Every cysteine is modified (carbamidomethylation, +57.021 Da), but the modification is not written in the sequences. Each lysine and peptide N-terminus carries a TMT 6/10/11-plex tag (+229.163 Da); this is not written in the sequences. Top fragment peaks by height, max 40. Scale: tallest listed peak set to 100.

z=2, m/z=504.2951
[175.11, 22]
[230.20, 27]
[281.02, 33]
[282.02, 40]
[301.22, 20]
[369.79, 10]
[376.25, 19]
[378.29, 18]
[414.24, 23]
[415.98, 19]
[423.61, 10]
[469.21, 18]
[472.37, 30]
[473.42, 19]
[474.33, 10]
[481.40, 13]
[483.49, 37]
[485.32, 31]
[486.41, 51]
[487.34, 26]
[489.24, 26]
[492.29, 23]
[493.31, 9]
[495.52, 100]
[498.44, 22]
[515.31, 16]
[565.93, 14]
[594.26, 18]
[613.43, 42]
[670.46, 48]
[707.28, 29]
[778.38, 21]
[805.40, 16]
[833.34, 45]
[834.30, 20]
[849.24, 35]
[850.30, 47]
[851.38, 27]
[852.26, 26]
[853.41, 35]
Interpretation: ALAQGYR [near certain, 99%]
Monoisotopic mass: 1006.5763 Da | Backbone bonds with an ion: 6 of 6 | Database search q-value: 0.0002 | Protein: 2-methoxy-6-polyprenyl-1,4-benzoquinol methylase, mitochondrial (COQ5, Q5HYK3) | Taxon: Homo sapiens | Measured neutral mass: 1006.576 Da | Order taken from the database: none
Peak labels: 175.11 is y1, 301.22 is b1, 414.24 is b2, 485.32 is b3, 495.52 is p-H2O 2+, 594.26 is y5, 613.43 is b4, 670.46 is b5, 707.28 is y6, 833.34 is b6, 834.30 is b6 iso1

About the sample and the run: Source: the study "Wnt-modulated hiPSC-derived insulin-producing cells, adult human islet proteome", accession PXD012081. Sample species: Homo sapiens. Recorded for this sample: run type: fraction series; material: hiPSC-derived pancreatic endocrine cells and adult pancreatic islets (mixed in TMT pool); extract: basic pH reversed-phase peptide fraction. Peptides were produced with trypsin as the protease. MS2 spectra: CID, acquired on Orbitrap Fusion. Expect fragment mass errors of up to 0.5 m/z.